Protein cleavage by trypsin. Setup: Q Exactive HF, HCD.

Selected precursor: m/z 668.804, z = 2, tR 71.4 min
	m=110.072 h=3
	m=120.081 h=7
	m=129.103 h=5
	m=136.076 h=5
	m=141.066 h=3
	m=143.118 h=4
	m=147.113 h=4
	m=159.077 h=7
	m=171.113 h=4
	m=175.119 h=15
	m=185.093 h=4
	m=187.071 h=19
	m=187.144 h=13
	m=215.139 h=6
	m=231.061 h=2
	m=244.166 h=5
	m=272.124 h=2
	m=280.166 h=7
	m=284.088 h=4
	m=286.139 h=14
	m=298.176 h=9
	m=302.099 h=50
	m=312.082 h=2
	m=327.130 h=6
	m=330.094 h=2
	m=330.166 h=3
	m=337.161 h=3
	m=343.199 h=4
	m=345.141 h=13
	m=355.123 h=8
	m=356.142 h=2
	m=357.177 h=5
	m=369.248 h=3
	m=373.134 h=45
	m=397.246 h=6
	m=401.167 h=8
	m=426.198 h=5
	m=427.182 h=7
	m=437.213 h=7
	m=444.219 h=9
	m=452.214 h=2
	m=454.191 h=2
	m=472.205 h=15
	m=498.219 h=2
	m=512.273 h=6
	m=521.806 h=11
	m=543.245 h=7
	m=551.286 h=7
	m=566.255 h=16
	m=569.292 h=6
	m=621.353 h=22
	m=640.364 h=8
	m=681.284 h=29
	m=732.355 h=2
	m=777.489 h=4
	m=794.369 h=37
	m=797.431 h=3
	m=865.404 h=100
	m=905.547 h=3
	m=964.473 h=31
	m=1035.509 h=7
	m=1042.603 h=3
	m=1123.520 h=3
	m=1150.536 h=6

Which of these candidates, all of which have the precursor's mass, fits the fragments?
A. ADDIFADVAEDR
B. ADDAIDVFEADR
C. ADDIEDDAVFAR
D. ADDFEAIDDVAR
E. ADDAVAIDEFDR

Choice E (ADDAVAIDEFDR). The b and y ion matches total 5 for A, 8 for B, 5 for C, 5 for D and 14 for E.

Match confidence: confident
Fragment annotation: 175.119 = y1; 437.213 = y3; 566.255 = y4; 681.284 = y5; 794.369 = y6; 865.404 = y7; 964.473 = y8; 1035.509 = y9; 1150.536 = y10; 187.071 = b2; 302.099 = b3; 373.134 = b4; 472.205 = b5; 543.245 = b6; 284.088 = b3-H2O; 355.123 = b4-H2O; 454.191 = b5-H2O; 159.077 = a2; 345.141 = a4; 143.118 = int(AV-CO); 171.113 = int(AV); 231.061 = int(DD); 286.139 = int(DAV); 357.177 = int(DAVA); 401.167 = int(DDAV); 120.081 = immonium F